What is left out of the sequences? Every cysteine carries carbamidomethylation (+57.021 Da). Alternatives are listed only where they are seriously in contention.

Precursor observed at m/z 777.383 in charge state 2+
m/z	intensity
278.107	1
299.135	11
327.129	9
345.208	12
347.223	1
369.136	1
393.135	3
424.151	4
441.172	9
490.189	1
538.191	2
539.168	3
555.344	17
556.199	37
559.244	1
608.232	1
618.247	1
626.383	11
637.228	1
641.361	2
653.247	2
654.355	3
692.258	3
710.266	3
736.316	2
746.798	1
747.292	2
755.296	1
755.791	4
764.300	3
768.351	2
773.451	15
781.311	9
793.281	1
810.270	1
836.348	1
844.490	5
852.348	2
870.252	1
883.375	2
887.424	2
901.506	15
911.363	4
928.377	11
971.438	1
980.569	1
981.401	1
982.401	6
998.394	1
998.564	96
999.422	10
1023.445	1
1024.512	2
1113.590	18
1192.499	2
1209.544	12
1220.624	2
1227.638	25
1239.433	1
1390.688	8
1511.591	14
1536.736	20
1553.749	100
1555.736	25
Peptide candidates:
1. YYNDPGAFAPLPTK	firm, 99%
Elemental formula: C74H104N16O21
Backbone bonds with an ion: 10 of 13
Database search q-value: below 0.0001
Source protein: Amino acid permease/ SLC12A domain-containing protein (PDIGIT_LOCUS14289, A0A9W4UVG5)
Taxon: Periconia digitata
Neutral mass: 1552.751 Da
Fragment annotation:
345.208 y3
555.344 y5
626.383 y6
773.451 y7
844.490 y8
901.506 y9
998.564 y10
1113.590 y11
1227.638 y12
1390.688 y13
327.129 b2
441.172 b3
556.199 b4
653.247 b5
710.266 b6
781.311 b7
928.377 b8
999.422 b9
1209.544 b11
980.569 y10-H2O
424.151 b3-NH3
538.191 b4-H2O
539.168 b4-NH3
692.258 b6-H2O
911.363 b8-NH3
981.401 b9-H2O
982.401 b9-NH3
1192.499 b11-NH3
299.135 a2
1553.749 prec
393.135 int YND
490.189 int YNDP

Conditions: Sample origin: Periconia digitata. Sample details: strain: Y3 (CNCM I-4278); material: mycelium. Digestion was done with trypsin. Measurements were performed with timsTOF Pro as the instrument.